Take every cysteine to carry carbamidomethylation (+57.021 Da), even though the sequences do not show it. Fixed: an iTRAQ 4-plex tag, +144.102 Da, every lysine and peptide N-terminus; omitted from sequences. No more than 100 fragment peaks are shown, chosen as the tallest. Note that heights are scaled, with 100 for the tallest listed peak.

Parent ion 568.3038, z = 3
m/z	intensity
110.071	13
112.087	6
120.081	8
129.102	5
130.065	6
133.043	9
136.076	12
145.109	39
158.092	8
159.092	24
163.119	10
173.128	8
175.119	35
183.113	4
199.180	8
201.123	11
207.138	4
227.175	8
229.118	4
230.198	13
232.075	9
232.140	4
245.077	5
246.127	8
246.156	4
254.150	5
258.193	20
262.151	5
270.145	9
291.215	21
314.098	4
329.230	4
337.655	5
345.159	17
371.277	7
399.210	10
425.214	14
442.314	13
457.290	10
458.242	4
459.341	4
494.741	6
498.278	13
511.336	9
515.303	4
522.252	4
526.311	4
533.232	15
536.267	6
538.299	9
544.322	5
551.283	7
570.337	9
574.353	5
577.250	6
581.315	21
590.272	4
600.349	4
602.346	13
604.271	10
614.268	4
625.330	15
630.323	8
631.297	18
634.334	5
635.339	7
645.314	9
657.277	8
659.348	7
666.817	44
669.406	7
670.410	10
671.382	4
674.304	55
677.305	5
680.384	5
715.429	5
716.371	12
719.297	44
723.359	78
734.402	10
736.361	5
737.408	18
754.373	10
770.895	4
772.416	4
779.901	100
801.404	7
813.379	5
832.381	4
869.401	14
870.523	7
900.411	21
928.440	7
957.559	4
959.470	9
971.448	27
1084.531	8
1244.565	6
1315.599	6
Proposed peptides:
  LLACIASRPGQCGR [high, 99%]
Chemical formula: C67[13C]3H123N24[15N]O20S2
Matched intensity: 42%
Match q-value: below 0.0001
From protein: Small ribosomal subunit protein eS8 (Rps8, P62242)
Species: Mus musculus
Precursor neutral mass: 1701.890 Da
Explained peaks: y1 at 175.119 | y2 at 232.140 | y5 at 577.250 | y6 at 674.304 | y6^2+ at 337.655 | y9^2+ at 494.741 | y10^2+ at 551.283 | y11^2+ at 631.297 | y12^2+ at 666.817 | y13^2+ at 723.359 | b1 at 258.193 | b2 at 371.277 | b3 at 442.314 | b4 at 602.346 | b5 at 715.429 | b8^2+ at 515.303 | y1-NH3 at 158.092 | y6-NH3 at 657.277 | y7-NH3 at 813.379 | y8-NH3 at 900.411 | y9-NH3 at 971.448 | y10-NH3 at 1084.531 | y11-NH3 at 1244.565 | y12-NH3 at 1315.599 | a1 at 230.198 | a4 at 574.353 | int LAC at 345.159 | int LACI at 458.242 | imm R-NH3 at 112.087 | imm C(cam) at 133.043 | whole tag at 145.109

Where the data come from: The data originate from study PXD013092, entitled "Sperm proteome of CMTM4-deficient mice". The sample comes from Mus musculus. The sample: material: sperm; itraq mix: Cmtm4 knockout and wild type. Digestion protease: trypsin. Spectra from Q Exactive.